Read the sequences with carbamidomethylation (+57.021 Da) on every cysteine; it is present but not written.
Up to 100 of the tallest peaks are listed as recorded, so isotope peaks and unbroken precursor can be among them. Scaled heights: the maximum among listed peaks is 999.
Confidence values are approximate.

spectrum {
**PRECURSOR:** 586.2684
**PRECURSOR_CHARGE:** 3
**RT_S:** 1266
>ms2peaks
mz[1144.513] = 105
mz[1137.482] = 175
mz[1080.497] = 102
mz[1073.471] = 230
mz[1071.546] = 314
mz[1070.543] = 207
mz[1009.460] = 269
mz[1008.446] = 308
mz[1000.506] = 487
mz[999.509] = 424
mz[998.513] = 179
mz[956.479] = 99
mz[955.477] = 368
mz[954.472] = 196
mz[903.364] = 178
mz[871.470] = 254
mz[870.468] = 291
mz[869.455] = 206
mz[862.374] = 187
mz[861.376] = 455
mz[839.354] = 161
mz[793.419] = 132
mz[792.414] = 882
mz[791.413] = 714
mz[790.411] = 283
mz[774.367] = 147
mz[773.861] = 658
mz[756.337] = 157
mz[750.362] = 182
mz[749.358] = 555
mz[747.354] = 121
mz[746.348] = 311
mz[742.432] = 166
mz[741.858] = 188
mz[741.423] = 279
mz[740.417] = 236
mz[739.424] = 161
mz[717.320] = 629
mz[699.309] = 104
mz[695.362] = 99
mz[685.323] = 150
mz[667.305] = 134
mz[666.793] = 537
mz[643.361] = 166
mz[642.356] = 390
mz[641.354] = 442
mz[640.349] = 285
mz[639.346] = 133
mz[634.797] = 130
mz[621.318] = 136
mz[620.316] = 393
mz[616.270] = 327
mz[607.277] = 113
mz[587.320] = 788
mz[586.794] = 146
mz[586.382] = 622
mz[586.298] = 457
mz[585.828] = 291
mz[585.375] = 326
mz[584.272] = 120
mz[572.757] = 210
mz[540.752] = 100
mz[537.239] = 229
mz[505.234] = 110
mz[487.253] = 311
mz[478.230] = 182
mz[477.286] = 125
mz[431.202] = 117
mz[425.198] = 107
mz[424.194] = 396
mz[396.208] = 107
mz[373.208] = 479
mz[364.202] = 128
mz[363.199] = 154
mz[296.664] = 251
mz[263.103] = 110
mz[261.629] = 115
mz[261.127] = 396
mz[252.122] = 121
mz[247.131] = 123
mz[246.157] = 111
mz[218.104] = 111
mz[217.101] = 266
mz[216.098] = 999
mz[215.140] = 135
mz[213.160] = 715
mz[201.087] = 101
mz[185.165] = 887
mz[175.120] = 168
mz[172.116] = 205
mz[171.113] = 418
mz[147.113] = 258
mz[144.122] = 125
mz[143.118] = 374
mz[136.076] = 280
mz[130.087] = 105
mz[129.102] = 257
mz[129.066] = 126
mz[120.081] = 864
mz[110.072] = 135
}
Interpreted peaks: 147.113 (y1 +K), 373.208 (y3 +PE), 487.253 (y4 +N), 746.348 (y6 +CV), 861.376 (y7 +D), 1008.446 (y8 +F), 1137.482 (y9 +E), 667.305 (y11^2 +PV), 424.194 (b5), 261.127 (b6^2 +P), 620.316 (b7 +V), 749.358 (b8 +E), 129.102 (y1-H2O), 130.087 (y1-NH3), 252.122 (b6-H2O^2), 110.072 (immonium H), 120.081 (immonium F), 261.629 (b6^2 M+1), 425.198 (b5 M+1), 621.318 (b7 M+1), 747.354 (y6 M+1), 750.362 (b8 M+1), 862.374 (y7 M+1)
Peptide call: AAHGSPVEFDCVNPEK, very strong, 99%
PTMs: only the fixed ones; Molecular formula: C75H113N21O26S; Theoretical neutral mass: 1755.7886 Da; Precursor mass error: -3.0 ppm; Share of listed intensity explained: 23%; Measured neutral mass: 1755.783 Da; Stretches of unproven order: A1-S5, C11-V12, P14-E15

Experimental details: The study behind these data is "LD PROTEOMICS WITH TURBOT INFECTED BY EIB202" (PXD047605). Organism(s): Scophthalmus maximus. Recorded for this sample: material: liver lipid droplets; time: 48 hours post-injection; treatment: PBS injection (control). The proteins underwent trypsin digestion. The instrument in this experiment was Q Exactive HF; ions were fragmented by HCD.